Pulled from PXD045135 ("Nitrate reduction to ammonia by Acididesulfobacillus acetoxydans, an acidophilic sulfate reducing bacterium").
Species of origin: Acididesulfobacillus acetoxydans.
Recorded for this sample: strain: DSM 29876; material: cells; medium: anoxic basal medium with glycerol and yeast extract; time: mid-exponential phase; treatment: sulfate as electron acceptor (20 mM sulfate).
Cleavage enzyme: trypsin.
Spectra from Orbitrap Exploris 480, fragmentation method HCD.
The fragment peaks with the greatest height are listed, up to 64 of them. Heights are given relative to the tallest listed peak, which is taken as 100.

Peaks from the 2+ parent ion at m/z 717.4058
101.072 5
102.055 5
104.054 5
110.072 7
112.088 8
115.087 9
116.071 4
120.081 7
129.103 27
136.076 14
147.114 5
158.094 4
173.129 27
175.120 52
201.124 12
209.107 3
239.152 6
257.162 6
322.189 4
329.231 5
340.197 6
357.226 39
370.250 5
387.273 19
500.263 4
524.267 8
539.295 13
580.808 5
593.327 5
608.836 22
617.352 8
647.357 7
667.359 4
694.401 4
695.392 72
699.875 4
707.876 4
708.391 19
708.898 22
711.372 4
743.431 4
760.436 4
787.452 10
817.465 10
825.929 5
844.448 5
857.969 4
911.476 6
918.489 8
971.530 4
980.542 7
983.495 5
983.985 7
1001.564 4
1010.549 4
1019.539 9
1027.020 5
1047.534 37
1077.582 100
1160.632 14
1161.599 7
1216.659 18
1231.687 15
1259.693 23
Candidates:
- TVRPYGLMELVR (0.99)
Modifications: none
Elemental formula: C64H108N18O17S
Precursor error: +7.7 ppm
Matched intensity: 69%
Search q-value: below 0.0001
Fragment ions: 175.120 is y1 | 387.273 is y3 | 647.357 is y5 | 760.436 is y6 | 817.465 is y7 | 1077.582 is y9 | 539.295 is y9^2 | 201.124 is b2 | 357.226 is b3 | 617.352 is b5 | 787.452 is b7 | 918.489 is b8 | 1047.534 is b9 | 524.267 is b9^2 | 1160.632 is b10 | 580.808 is b10^2 | 1259.693 is b11 | 158.094 is y1-NH3 | 257.162 is y2-NH3 | 370.250 is y3-NH3 | 1216.659 is y10-NH3 | 608.836 is y10-NH3^2 | 340.197 is b3-NH3 | 173.129 is a2 | 329.231 is a3 | 1019.539 is a9 | 1231.687 is a11 | 708.391 is precursor-H2O^2 | 708.898 is precursor-NH3^2 | 102.055 is Imm-E | 104.054 is Imm-M | 112.088 is Imm-R-NH3 | 136.076 is Imm-Y